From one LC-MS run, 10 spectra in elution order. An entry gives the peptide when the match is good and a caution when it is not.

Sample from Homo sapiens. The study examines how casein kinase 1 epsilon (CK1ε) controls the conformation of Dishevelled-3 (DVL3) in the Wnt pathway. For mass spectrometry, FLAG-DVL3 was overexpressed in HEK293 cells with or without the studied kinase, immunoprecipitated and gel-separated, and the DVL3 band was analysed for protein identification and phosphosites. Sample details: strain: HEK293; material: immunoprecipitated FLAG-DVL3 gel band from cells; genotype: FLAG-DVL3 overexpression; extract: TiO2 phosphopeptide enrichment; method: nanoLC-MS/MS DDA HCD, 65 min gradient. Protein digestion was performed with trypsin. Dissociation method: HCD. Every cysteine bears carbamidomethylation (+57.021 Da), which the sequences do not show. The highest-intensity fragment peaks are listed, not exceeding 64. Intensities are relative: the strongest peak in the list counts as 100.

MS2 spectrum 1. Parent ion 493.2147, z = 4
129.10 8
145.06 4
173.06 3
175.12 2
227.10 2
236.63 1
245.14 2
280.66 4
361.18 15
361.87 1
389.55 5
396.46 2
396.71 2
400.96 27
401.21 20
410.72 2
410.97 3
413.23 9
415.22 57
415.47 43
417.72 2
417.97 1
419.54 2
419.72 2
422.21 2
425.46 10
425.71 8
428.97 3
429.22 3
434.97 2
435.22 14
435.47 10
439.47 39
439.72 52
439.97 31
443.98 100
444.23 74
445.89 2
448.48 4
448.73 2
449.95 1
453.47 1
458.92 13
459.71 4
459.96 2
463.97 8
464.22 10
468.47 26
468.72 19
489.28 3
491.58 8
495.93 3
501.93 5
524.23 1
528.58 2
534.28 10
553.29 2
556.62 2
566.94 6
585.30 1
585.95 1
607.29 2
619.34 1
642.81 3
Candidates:
- DGPEHAT[Phospho]RLNGT[Phospho]AKGER isolated at M+1 | about even
Measured neutral mass: 1968.830 Da (M+1 peak)
Fragment ions:
129.10 8 unassigned
145.06 4 a_2
173.06 3 b_2
175.12 2 y_1
227.10 2 unassigned
236.63 1 y_4-NH3^2
245.14 2 y_4^2
280.66 4 y_5^2
361.18 15 y_3
361.87 1 unassigned
389.55 5 unassigned
396.46 2 unassigned
396.71 2 unassigned
400.96 27 unassigned
401.21 20 unassigned
410.72 2 unassigned
410.97 3 unassigned
413.23 9 unassigned
415.22 57 unassigned
415.47 43 unassigned
417.72 2 unassigned
417.97 1 unassigned
419.54 2 unassigned
419.72 2 unassigned
422.21 2 unassigned
425.46 10 unassigned
425.71 8 unassigned
428.97 3 unassigned
429.22 3 unassigned
434.97 2 unassigned
435.22 14 unassigned
435.47 10 unassigned
439.47 39 unassigned
439.72 52 unassigned
439.97 31 unassigned
443.98 100 unassigned
444.23 74 unassigned
445.89 2 unassigned
448.48 4 unassigned
448.73 2 unassigned
449.95 1 y_15^4
453.47 1 unassigned
458.92 13 unassigned
459.71 4 unassigned
459.96 2 unassigned
463.97 8 unassigned
464.22 10 unassigned
468.47 26 p-H3PO4^4
468.72 19 p-H3PO4^4 M+1
489.28 3 y_4
491.58 8 unassigned
495.93 3 unassigned
501.93 5 unassigned
524.23 1 y_13^3
528.58 2 unassigned
534.28 10 unassigned
553.29 2 unassigned
556.62 2 unassigned
566.94 6 unassigned
585.30 1 unassigned
585.95 1 unassigned
607.29 2 unassigned
619.34 1 unassigned
642.81 3 unassigned

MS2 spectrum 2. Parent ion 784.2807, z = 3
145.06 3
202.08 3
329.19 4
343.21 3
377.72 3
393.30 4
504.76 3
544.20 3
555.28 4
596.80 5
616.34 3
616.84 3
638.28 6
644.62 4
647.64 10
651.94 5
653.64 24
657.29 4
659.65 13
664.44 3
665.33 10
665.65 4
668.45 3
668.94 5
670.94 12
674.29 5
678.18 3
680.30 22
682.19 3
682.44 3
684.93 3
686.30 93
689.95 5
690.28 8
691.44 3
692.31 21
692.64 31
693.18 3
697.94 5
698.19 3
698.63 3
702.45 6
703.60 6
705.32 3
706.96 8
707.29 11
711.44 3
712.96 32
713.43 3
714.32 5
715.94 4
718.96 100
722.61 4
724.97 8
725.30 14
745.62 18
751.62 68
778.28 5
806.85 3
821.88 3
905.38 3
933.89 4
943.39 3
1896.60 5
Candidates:
- SGGS[Phospho]GSES[Phospho]DHT[Phospho]TRS[Phospho]SLRGPR | less likely
- SGGSGS[Phospho]ES[Phospho]DHT[Phospho]TRS[Phospho]SLRGPR | less likely
- SGGS[Phospho]GSES[Phospho]DHT[Phospho]TRSS[Phospho]LRGPR | less likely
- SGGS[Phospho]GSES[Phospho]DHTT[Phospho]RS[Phospho]SLRGPR | less likely
Positional isomers that this scan does not fully resolve.
Measured neutral mass: 2349.820 Da
Fragment ions for the first candidate:
145.06 3 b_2
202.08 3 b_3
329.19 4 y_3
343.21 3 y_6^2
377.72 3 y_7-H3PO4^2
393.30 4 unassigned
504.76 3 y_8^2
544.20 3 b_7-H3PO4
555.28 4 y_9^2
596.80 5 y_10-H3PO4^2
616.34 3 unassigned
616.84 3 unassigned
638.28 6 unassigned
644.62 4 unassigned
647.64 10 unassigned
651.94 5 unassigned
653.64 24 unassigned
657.29 4 unassigned
659.65 13 unassigned
664.44 3 unassigned
665.33 10 y_11-H3PO4^2
665.65 4 unassigned
668.45 3 unassigned
668.94 5 unassigned
670.94 12 unassigned
674.29 5 unassigned
678.18 3 unassigned
680.30 22 unassigned
682.19 3 unassigned
682.44 3 unassigned
684.93 3 unassigned
686.30 93 unassigned
689.95 5 unassigned
690.28 8 unassigned
691.44 3 unassigned
692.31 21 unassigned
692.64 31 unassigned
693.18 3 unassigned
697.94 5 unassigned
698.19 3 unassigned
698.63 3 unassigned
702.45 6 unassigned
703.60 6 unassigned
705.32 3 y_11-H2O^2
706.96 8 unassigned
707.29 11 unassigned
711.44 3 unassigned
712.96 32 unassigned
713.43 3 unassigned
714.32 5 y_11^2
715.94 4 unassigned
718.96 100 unassigned
722.61 4 unassigned
724.97 8 unassigned
725.30 14 unassigned
745.62 18 unassigned
751.62 68 p-H3PO4^3
778.28 5 p-H2O^3
806.85 3 unassigned
821.88 3 unassigned
905.38 3 unassigned
933.89 4 unassigned
943.39 3 unassigned
1896.60 5 unassigned

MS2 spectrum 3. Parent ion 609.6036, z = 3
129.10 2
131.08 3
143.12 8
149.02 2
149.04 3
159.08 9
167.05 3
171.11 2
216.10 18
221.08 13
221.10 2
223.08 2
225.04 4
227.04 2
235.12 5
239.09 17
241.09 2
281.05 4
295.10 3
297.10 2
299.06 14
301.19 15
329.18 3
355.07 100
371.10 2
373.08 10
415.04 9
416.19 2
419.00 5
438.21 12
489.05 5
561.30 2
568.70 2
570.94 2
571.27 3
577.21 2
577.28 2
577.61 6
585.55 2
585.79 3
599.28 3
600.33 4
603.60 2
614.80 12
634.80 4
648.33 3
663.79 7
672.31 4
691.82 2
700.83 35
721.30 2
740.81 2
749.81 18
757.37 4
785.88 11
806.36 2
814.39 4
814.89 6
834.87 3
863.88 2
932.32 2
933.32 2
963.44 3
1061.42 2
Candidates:
- TGGIGDSRPPS[Phospho]FHPHAGG | about even
- TGGIGDS[Phospho]RPPSFHPHAGG | less likely
Positional isomers that this scan does not fully resolve.
Measured neutral mass: 1825.789 Da
Fragment ions for the first candidate:
129.10 2 unassigned
131.08 3 a_2
143.12 8 unassigned
149.02 2 unassigned
149.04 3 unassigned
159.08 9 b_2
167.05 3 unassigned
171.11 2 unassigned
216.10 18 b_3
221.08 13 unassigned
221.10 2 unassigned
223.08 2 unassigned
225.04 4 unassigned
227.04 2 unassigned
235.12 5 unassigned
239.09 17 unassigned
241.09 2 unassigned
281.05 4 unassigned
295.10 3 unassigned
297.10 2 unassigned
299.06 14 unassigned
301.19 15 a_4
329.18 3 b_4
355.07 100 unassigned
371.10 2 unassigned
373.08 10 unassigned
415.04 9 unassigned
416.19 2 internal-GDSR
419.00 5 unassigned
438.21 12 y_5
489.05 5 unassigned
561.30 2 unassigned
568.70 2 unassigned
570.94 2 unassigned
571.27 3 unassigned
577.21 2 unassigned
577.28 2 unassigned
577.61 6 unassigned
585.55 2 unassigned
585.79 3 unassigned
599.28 3 unassigned
600.33 4 unassigned
603.60 2 p-H2O^3
614.80 12 y_12-H3PO4^2
634.80 4 unassigned
648.33 3 unassigned
663.79 7 y_12^2
672.31 4 y_13-H3PO4^2
691.82 2 unassigned
700.83 35 y_14-H3PO4^2
721.30 2 y_13^2
740.81 2 y_14-H2O^2
749.81 18 y_14^2
757.37 4 y_15-H3PO4^2
785.88 11 y_16-H3PO4^2
806.36 2 y_15^2
814.39 4 y_17-H3PO4^2
814.89 6 y_17-H3PO4^2 M+1
834.87 3 y_16^2
863.88 2 unassigned
932.32 2 unassigned
933.32 2 unassigned
963.44 3 unassigned
1061.42 2 unassigned

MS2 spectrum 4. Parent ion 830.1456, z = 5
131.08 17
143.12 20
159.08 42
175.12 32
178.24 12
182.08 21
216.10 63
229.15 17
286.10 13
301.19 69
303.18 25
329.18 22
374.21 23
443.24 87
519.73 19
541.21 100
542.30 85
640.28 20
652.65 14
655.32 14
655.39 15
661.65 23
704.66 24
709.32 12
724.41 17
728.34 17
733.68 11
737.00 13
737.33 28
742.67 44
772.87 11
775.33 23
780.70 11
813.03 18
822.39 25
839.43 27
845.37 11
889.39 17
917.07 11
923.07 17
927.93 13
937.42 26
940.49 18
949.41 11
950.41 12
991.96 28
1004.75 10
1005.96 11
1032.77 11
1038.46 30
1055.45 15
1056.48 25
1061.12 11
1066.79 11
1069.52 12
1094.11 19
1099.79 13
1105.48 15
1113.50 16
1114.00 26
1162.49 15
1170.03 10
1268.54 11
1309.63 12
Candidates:
- TGGIGDSRPPSFHPHAGGGS[Phospho]QENLDNDTETDS[Phospho]LVS[Phospho]AQR | highly likely
Formula: C160H251N52O72P3; Calculated mass: 4145.6791 Da; Cleavages seen: 13 of 37; Measured neutral mass: 4145.692 Da
Fragment ions:
131.08 17 a_2
143.12 20 unassigned
159.08 42 b_2
175.12 32 y_1
178.24 12 unassigned
182.08 21 unassigned
216.10 63 b_3
229.15 17 unassigned
286.10 13 unassigned
301.19 69 a_4
303.18 25 y_2
329.18 22 b_4
374.21 23 y_3
443.24 87 y_4-H3PO4
519.73 19 y_9-H3PO4^2
541.21 100 y_4
542.30 85 y_5-H3PO4
640.28 20 y_5
652.65 14 unassigned
655.32 14 b_13^2
655.39 15 y_6-H3PO4
661.65 23 unassigned
704.66 24 unassigned
709.32 12 unassigned
724.41 17 unassigned
728.34 17 unassigned
733.68 11 unassigned
737.00 13 unassigned
737.33 28 unassigned
742.67 44 unassigned
772.87 11 unassigned
775.33 23 b_23^3
780.70 11 unassigned
813.03 18 b_24^3
822.39 25 y_7-H3PO4
839.43 27 unassigned
845.37 11 unassigned
889.39 17 b_26^3
917.07 11 unassigned
923.07 17 unassigned
927.93 13 b_20-H3PO4^2
937.42 26 y_8-H3PO4
940.49 18 unassigned
949.41 11 unassigned
950.41 12 unassigned
991.96 28 b_21-H3PO4^2
1004.75 10 unassigned
1005.96 11 unassigned
1032.77 11 unassigned
1038.46 30 y_9-H3PO4
1055.45 15 unassigned
1056.48 25 b_22-H3PO4^2
1061.12 11 unassigned
1066.79 11 unassigned
1069.52 12 unassigned
1094.11 19 unassigned
1099.79 13 unassigned
1105.48 15 b_22^2
1113.50 16 b_23-H3PO4^2
1114.00 26 b_23-H3PO4^2 M+1
1162.49 15 b_23^2
1170.03 10 unassigned
1268.54 11 y_11-H3PO4
1309.63 12 b_13

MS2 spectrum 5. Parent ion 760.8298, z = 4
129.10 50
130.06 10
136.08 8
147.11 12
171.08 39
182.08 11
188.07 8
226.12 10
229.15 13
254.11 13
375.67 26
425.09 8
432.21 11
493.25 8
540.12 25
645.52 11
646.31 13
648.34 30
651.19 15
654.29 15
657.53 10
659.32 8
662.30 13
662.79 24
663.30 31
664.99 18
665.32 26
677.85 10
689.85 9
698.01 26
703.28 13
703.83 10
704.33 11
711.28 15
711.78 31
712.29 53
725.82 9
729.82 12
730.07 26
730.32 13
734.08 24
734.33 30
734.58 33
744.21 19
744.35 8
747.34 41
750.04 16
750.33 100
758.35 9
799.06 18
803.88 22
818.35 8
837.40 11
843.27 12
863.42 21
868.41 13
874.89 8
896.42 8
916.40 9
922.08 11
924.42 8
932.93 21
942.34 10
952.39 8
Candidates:
- S[Phospho]MDDDFGVVKEEISDDNAKLPCFNGR isolated at M+2 | almost certain
Formula: C124H193N34O49PS2; Calculated mass: 3037.2835 Da; Cleavages seen: 14 of 25; Measured neutral mass: 3039.290 Da (M+2 peak)
Fragment ions:
129.10 50 unassigned
130.06 10 unassigned
136.08 8 unassigned
147.11 12 unassigned
171.08 39 unassigned
182.08 11 unassigned
188.07 8 unassigned
226.12 10 unassigned
229.15 13 unassigned
254.11 13 unassigned
375.67 26 y_6^2
425.09 8 unassigned
432.21 11 y_7^2
493.25 8 y_4
540.12 25 unassigned
645.52 11 unassigned
646.31 13 y_11^2
648.34 30 unassigned
651.19 15 unassigned
654.29 15 unassigned
657.53 10 unassigned
659.32 8 unassigned
662.30 13 unassigned
662.79 24 unassigned
663.30 31 unassigned
664.99 18 y_17^3
665.32 26 y_17^3 M+1
677.85 10 unassigned
689.85 9 unassigned
698.01 26 y_18^3
703.28 13 unassigned
703.83 10 y_12^2
704.33 11 y_12^2 M+1
711.28 15 unassigned
711.78 31 unassigned
712.29 53 unassigned
725.82 9 unassigned
729.82 12 unassigned
730.07 26 unassigned
730.32 13 unassigned
734.08 24 unassigned
734.33 30 unassigned
734.58 33 unassigned
744.21 19 unassigned
744.35 8 unassigned
747.34 41 y_13^2
750.04 16 y_20^3
750.33 100 y_6
758.35 9 unassigned
799.06 18 y_21^3
803.88 22 y_14^2
818.35 8 unassigned
837.40 11 y_22^3
843.27 12 unassigned
863.42 21 y_7
868.41 13 y_15^2
874.89 8 unassigned
896.42 8 unassigned
916.40 9 unassigned
922.08 11 unassigned
924.42 8 y_16-NH3^2
932.93 21 y_16^2
942.34 10 unassigned
952.39 8 unassigned

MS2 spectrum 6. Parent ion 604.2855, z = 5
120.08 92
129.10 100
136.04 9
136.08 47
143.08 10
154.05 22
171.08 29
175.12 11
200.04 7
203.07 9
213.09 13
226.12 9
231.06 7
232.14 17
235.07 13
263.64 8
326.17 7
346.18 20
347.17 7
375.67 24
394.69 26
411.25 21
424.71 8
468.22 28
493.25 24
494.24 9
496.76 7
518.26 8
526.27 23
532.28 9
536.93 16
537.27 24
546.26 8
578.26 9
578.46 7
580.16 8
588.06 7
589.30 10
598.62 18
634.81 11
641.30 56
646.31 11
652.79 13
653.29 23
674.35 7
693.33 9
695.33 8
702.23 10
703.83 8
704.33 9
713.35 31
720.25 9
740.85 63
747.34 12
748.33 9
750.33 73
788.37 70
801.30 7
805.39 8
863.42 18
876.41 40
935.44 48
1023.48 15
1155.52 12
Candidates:
- SM[Oxidation]DQDFGVVKEEISDDNARLPCFNGR isolated at M+2 | highly likely
Formula: C125H195N37O46S2; Calculated mass: 3014.3498 Da; Cleavages seen: 8 of 25; Measured neutral mass: 3016.391 Da (M+2 peak)
Fragment ions:
120.08 92 imm. F
129.10 100 unassigned
136.04 9 unassigned
136.08 47 unassigned
143.08 10 unassigned
154.05 22 unassigned
171.08 29 b_2-CH4SO
175.12 11 y_1
200.04 7 unassigned
203.07 9 unassigned
213.09 13 unassigned
226.12 9 unassigned
231.06 7 unassigned
232.14 17 y_2
235.07 13 b_2
263.64 8 unassigned
326.17 7 unassigned
346.18 20 y_3
347.17 7 unassigned
375.67 24 y_6^2
394.69 26 unassigned
411.25 21 unassigned
424.71 8 unassigned
468.22 28 unassigned
493.25 24 y_4
494.24 9 unassigned
496.76 7 unassigned
518.26 8 unassigned
526.27 23 unassigned
532.28 9 unassigned
536.93 16 unassigned
537.27 24 y_9-NH3^2
546.26 8 unassigned
578.26 9 unassigned
578.46 7 unassigned
580.16 8 unassigned
588.06 7 unassigned
589.30 10 unassigned
598.62 18 unassigned
634.81 11 unassigned
641.30 56 unassigned
646.31 11 unassigned
652.79 13 unassigned
653.29 23 y_5
674.35 7 unassigned
693.33 9 unassigned
695.33 8 unassigned
702.23 10 unassigned
703.83 8 unassigned
704.33 9 unassigned
713.35 31 unassigned
720.25 9 unassigned
740.85 63 unassigned
747.34 12 unassigned
748.33 9 unassigned
750.33 73 y_6
788.37 70 b_21^3
801.30 7 unassigned
805.39 8 unassigned
863.42 18 y_7
876.41 40 unassigned
935.44 48 unassigned
1023.48 15 unassigned
1155.52 12 unassigned

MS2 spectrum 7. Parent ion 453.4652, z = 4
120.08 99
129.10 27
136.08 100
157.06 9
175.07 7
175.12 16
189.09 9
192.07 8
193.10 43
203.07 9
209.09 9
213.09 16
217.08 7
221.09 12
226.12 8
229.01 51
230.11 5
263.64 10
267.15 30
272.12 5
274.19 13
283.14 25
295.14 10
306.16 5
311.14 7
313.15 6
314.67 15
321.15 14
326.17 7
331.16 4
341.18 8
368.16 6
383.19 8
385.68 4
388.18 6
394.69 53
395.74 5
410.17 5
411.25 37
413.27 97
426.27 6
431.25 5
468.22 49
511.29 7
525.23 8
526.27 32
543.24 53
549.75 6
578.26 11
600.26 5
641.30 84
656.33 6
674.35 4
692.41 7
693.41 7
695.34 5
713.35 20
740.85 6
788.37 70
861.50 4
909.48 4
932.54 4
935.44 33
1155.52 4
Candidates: no peptide assigned
Measured neutral mass: 1809.832 Da

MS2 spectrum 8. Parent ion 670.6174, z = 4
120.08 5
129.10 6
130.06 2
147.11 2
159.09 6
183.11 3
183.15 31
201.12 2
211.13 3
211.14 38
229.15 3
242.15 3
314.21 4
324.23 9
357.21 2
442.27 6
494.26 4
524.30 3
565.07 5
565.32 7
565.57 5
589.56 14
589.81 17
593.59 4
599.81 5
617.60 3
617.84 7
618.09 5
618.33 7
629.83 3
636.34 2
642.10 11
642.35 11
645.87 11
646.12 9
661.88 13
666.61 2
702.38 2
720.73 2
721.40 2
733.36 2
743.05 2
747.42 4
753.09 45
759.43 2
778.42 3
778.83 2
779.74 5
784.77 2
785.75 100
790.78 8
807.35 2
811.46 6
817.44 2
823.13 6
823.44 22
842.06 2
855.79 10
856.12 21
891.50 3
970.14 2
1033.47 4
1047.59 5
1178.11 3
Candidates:
- LPLPAERVT[Phospho]LADFKGVLQRPSYK isolated at M+1 | highly likely
Formula: C120H197N32O35P; Calculated mass: 2677.4357 Da; Cleavages seen: 10 of 22; Measured neutral mass: 2678.440 Da (M+1 peak)
Fragment ions:
120.08 5 imm. F
129.10 6 y_1-H2O
130.06 2 unassigned
147.11 2 y_1
159.09 6 unassigned
183.11 3 unassigned
183.15 31 a_2
201.12 2 unassigned
211.13 3 unassigned
211.14 38 b_2
229.15 3 unassigned
242.15 3 internal-LQ
314.21 4 unassigned
324.23 9 b_3
357.21 2 unassigned
442.27 6 unassigned
494.26 4 y_4
524.30 3 y_9^2
565.07 5 unassigned
565.32 7 unassigned
565.57 5 unassigned
589.56 14 y_20^4
589.81 17 y_20^4 M+1
593.59 4 unassigned
599.81 5 unassigned
617.60 3 unassigned
617.84 7 unassigned
618.09 5 unassigned
618.33 7 unassigned
629.83 3 unassigned
636.34 2 unassigned
642.10 11 y_22^4
642.35 11 y_22^4 M+1
645.87 11 p-H3PO4^4
646.12 9 p-H3PO4^4 M+1
661.88 13 y_11^2
666.61 2 unassigned
702.38 2 unassigned
720.73 2 unassigned
721.40 2 unassigned
733.36 2 unassigned
743.05 2 unassigned
747.42 4 unassigned
753.09 45 unassigned
759.43 2 unassigned
778.42 3 y_6
778.83 2 unassigned
779.74 5 unassigned
784.77 2 unassigned
785.75 100 y_20^3
790.78 8 unassigned
807.35 2 unassigned
811.46 6 y_14^2
817.44 2 unassigned
823.13 6 unassigned
823.44 22 y_21^3
842.06 2 unassigned
855.79 10 y_22^3
856.12 21 y_22^3 M+1
891.50 3 y_7
970.14 2 unassigned
1033.47 4 unassigned
1047.59 5 y_9
1178.11 3 y_20^2

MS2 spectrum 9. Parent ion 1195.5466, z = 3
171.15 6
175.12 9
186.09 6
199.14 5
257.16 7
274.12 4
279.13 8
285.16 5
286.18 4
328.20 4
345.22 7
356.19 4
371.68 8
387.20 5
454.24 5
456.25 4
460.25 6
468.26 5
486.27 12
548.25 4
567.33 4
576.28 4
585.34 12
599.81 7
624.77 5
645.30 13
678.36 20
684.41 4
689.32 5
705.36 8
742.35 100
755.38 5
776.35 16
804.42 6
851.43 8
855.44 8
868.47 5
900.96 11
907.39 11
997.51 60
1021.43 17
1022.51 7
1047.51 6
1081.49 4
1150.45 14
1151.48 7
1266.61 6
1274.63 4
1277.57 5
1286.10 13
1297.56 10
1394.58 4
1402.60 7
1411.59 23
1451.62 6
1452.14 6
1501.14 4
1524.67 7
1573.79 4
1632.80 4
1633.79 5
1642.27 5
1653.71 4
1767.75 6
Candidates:
- VVSWLVSAEGSHPDPAPFCADNPS[Phospho]ELPPPM[Oxidation]ER | highly likely
Formula: C154H231N40O53PS2; Calculated mass: 3583.5789 Da; Cleavages seen: 12 of 31; Measured neutral mass: 3583.618 Da
Fragment ions:
171.15 6 a_2
175.12 9 y_1
186.09 6 unassigned
199.14 5 b_2
257.16 7 unassigned
274.12 4 unassigned
279.13 8 unassigned
285.16 5 unassigned
286.18 4 b_3
328.20 4 unassigned
345.22 7 unassigned
356.19 4 unassigned
371.68 8 y_6^2
387.20 5 y_3-CH4SO
454.24 5 b_4-H2O
456.25 4 unassigned
460.25 6 unassigned
468.26 5 unassigned
486.27 12 internal-VSWL
548.25 4 y_4
567.33 4 b_5-H2O
576.28 4 unassigned
585.34 12 b_5
599.81 7 unassigned
624.77 5 y_10^2
645.30 13 y_5
678.36 20 y_6-CH4SO
684.41 4 b_6
689.32 5 unassigned
705.36 8 unassigned
742.35 100 y_6
755.38 5 unassigned
776.35 16 unassigned
804.42 6 unassigned
851.43 8 unassigned
855.44 8 y_7
868.47 5 unassigned
900.96 11 unassigned
907.39 11 unassigned
997.51 60 unassigned
1021.43 17 unassigned
1022.51 7 unassigned
1047.51 6 unassigned
1081.49 4 unassigned
1150.45 14 unassigned
1151.48 7 y_9
1266.61 6 unassigned
1274.63 4 unassigned
1277.57 5 unassigned
1286.10 13 unassigned
1297.56 10 unassigned
1394.58 4 unassigned
1402.60 7 unassigned
1411.59 23 unassigned
1451.62 6 unassigned
1452.14 6 unassigned
1501.14 4 unassigned
1524.67 7 unassigned
1573.79 4 unassigned
1632.80 4 b_16
1633.79 5 unassigned
1642.27 5 unassigned
1653.71 4 unassigned
1767.75 6 unassigned

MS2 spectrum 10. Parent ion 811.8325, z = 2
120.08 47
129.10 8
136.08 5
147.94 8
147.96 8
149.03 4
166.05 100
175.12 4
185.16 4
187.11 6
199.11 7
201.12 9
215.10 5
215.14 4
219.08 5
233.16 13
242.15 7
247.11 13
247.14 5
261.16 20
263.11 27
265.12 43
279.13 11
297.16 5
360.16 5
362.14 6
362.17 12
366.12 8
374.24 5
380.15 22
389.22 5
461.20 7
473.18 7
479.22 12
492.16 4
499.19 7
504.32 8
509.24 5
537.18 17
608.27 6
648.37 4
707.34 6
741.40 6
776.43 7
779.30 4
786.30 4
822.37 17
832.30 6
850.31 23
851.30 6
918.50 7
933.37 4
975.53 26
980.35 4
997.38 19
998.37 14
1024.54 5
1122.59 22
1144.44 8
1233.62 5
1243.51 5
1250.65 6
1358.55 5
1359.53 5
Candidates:
- M[Dioxidation]AMGNPSEFFVDVM[Oxidation] | about even
- MAM[Dioxidation]GNPSEFFVDVM[Oxidation] | less likely
Positional isomers that this scan does not fully resolve.
Measured neutral mass: 1621.650 Da
Fragment ions for the first candidate:
120.08 47 imm. F
129.10 8 unassigned
136.08 5 unassigned
147.94 8 unassigned
147.96 8 unassigned
149.03 4 unassigned
166.05 100 y_1
175.12 4 unassigned
185.16 4 unassigned
187.11 6 internal-VD-CO
199.11 7 unassigned
201.12 9 y_2-CH4SO
215.10 5 internal-VD
215.14 4 unassigned
219.08 5 unassigned
233.16 13 unassigned
242.15 7 unassigned
247.11 13 y_2-H2O
247.14 5 internal-FV
261.16 20 unassigned
263.11 27 unassigned
265.12 43 y_2
279.13 11 unassigned
297.16 5 unassigned
360.16 5 unassigned
362.14 6 y_3-H2O
362.17 12 internal-FVD
366.12 8 b_3
374.24 5 unassigned
380.15 22 y_3
389.22 5 unassigned
461.20 7 y_4-H2O
473.18 7 unassigned
479.22 12 y_4
492.16 4 unassigned
499.19 7 unassigned
504.32 8 unassigned
509.24 5 internal-FFVD
537.18 17 b_5
608.27 6 y_5-H2O
648.37 4 unassigned
707.34 6 internal-PSEFFV
741.40 6 unassigned
776.43 7 unassigned
779.30 4 unassigned
786.30 4 unassigned
822.37 17 unassigned
832.30 6 b_8-H2O
850.31 23 b_8
851.30 6 unassigned
918.50 7 unassigned
933.37 4 unassigned
975.53 26 unassigned
980.35 4 b_9-NH3
997.38 19 b_9
998.37 14 unassigned
1024.54 5 unassigned
1122.59 22 unassigned
1144.44 8 b_10
1233.62 5 unassigned
1243.51 5 b_11
1250.65 6 unassigned
1358.55 5 b_12
1359.53 5 unassigned